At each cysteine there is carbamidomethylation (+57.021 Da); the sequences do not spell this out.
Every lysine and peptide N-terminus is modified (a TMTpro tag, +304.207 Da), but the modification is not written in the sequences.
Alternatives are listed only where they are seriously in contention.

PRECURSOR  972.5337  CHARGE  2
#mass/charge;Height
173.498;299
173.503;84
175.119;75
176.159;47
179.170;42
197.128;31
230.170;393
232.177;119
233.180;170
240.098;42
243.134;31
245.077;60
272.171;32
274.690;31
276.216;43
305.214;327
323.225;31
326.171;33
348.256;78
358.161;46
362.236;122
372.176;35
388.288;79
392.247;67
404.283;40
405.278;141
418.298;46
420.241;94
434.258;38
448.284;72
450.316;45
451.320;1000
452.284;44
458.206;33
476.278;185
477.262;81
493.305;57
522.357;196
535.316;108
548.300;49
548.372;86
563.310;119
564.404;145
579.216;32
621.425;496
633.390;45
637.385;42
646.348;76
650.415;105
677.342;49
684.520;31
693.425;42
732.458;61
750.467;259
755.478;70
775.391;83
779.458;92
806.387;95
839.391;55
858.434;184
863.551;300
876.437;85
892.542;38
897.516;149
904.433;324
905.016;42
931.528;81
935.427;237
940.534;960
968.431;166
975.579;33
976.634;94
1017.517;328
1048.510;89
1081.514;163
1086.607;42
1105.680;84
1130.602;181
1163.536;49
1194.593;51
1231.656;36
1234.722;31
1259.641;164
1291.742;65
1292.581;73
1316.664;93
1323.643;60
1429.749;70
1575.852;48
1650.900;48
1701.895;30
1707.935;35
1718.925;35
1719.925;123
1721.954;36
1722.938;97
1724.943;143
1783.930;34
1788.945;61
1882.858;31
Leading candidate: GNSM(ox)EEILEGLK - very strong
Molecular formula: C71[13C]14H144N16[15N]4O28S | Calculated monoisotopic mass: 1943.0531 Da | Precursor mass error: -0.1 ppm | Explained intensity: 54% | Bond coverage: 11 of 11 | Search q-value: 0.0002 | Residues the ladder does not order: none
Fragment matches:
| m/z | ion |
|---|---|
| 305.214 | intact tag |
| 362.236 | b1 |
| 372.176 | internal EEI |
| 448.284 | a2 |
| 451.320 | y1 |
| 476.278 | b2 |
| 535.316 | a3 |
| 563.310 | b3 |
| 564.404 | y2 |
| 621.425 | y3 |
| 646.348 | b4-CH4SO |
| 732.458 | y4-H2O |
| 750.467 | y4 |
| 775.391 | b5-CH4SO |
| 839.391 | b5 |
| 863.551 | y5 |
| 904.433 | b6-CH4SO |
| 940.534 | parent-CH4SO^2 |
| 968.431 | b6 |
| 976.634 | y6 |
| 1017.517 | b7-CH4SO |
| 1081.514 | b7 |
| 1105.680 | y7 |
| 1130.602 | b8-CH4SO |
| 1194.593 | b8 |
| 1234.722 | y8 |
| 1259.641 | b9-CH4SO |
| 1316.664 | b10-CH4SO |
| 1323.643 | b9 |
| 1429.749 | b11-CH4SO |

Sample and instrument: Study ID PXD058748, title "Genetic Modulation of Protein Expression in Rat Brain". The biological source of the sample is Rattus norvegicus. Sample details: material: whole brain. The digestion used trypsin. For these measurements the instrument was Orbitrap Fusion and fragmentation was done by HCD.